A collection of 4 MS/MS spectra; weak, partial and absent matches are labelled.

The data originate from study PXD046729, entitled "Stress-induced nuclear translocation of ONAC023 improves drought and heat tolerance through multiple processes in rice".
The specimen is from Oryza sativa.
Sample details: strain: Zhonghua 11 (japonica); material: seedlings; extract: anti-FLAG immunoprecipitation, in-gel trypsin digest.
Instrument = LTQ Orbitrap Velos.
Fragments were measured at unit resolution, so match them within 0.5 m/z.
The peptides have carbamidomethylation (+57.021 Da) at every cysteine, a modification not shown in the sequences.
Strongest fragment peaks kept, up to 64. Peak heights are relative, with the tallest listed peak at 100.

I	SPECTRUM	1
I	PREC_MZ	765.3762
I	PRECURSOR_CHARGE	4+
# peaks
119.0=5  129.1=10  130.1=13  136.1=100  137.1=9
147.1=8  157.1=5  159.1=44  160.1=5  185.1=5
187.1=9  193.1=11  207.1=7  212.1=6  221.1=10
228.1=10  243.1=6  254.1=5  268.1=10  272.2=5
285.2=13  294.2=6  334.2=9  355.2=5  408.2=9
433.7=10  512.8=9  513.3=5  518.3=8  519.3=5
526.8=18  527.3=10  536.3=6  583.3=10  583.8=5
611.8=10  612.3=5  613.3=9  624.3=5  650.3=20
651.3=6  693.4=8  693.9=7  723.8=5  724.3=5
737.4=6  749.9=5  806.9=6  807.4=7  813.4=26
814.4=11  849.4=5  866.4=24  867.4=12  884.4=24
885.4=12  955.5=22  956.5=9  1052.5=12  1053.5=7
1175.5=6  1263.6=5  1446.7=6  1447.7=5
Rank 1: no confident match
Neutral mass: 3057.476 Da

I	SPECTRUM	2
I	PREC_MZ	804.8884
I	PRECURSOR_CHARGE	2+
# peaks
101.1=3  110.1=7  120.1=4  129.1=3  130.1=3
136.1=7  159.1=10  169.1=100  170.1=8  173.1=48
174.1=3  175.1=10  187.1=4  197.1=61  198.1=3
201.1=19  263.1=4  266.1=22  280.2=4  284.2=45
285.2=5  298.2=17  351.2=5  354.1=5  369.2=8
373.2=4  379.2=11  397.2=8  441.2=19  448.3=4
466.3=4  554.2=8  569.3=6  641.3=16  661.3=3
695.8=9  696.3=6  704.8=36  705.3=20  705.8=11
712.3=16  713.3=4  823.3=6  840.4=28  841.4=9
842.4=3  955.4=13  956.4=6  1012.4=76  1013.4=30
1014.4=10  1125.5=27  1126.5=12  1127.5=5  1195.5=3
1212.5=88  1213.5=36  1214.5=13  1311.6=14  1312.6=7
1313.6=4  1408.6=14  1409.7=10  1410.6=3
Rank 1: unassigned
Neutral mass: 1607.762 Da

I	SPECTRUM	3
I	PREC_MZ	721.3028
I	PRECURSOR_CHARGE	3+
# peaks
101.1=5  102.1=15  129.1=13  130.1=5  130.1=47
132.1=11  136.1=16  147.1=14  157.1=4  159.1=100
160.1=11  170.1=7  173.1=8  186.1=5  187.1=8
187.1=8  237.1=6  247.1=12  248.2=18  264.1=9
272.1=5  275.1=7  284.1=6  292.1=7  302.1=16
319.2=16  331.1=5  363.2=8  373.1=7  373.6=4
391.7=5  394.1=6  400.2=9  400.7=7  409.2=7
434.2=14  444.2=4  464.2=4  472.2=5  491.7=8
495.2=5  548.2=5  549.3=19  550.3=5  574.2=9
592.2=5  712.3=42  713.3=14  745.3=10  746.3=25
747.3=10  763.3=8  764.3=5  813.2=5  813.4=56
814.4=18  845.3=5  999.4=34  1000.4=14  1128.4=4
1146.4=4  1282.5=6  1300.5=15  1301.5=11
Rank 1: unidentified
Neutral mass: 2160.887 Da

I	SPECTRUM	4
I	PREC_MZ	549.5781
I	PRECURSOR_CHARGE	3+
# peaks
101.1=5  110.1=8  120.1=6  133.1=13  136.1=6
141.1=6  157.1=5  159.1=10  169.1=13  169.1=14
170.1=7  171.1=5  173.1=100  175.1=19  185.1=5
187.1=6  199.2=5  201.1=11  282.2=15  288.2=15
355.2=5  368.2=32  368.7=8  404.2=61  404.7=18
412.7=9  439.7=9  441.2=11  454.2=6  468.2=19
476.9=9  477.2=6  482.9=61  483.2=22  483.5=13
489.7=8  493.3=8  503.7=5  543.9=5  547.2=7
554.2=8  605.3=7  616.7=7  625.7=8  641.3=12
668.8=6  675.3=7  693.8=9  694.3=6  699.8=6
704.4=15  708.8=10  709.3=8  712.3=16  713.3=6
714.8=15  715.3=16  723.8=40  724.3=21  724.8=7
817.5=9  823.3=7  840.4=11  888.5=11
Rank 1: no reliable match
Neutral mass: 1645.712 Da